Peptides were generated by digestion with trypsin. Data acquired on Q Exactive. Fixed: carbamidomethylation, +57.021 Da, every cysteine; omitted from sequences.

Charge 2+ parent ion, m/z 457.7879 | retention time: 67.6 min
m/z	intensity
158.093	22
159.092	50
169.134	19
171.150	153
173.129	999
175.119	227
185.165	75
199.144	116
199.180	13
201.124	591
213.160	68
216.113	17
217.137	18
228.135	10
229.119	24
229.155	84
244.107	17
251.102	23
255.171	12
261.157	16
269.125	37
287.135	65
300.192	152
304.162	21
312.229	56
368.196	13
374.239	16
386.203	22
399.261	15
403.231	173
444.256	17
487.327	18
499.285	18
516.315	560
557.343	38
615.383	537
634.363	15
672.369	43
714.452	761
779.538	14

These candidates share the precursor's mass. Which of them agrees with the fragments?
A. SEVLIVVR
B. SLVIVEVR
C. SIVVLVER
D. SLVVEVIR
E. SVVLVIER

C
b and y ions matched to peaks: 1 for A, 6 for B, 9 for C, 7 for D and 4 for E.

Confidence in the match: 0.99
Fragment annotation:
158.093 y1-17
171.150 internal-VV-28
173.129 a2
175.119 y1
185.165 internal-IV-28
199.144 internal-VV
201.124 b2
213.160 internal-IV
229.119 internal-VE
287.135 y2-17
300.192 b3
304.162 y2
312.229 internal-IVV
386.203 y3-17
399.261 b4
403.231 y3
499.285 y4-17
516.315 y4
615.383 y5
714.452 y6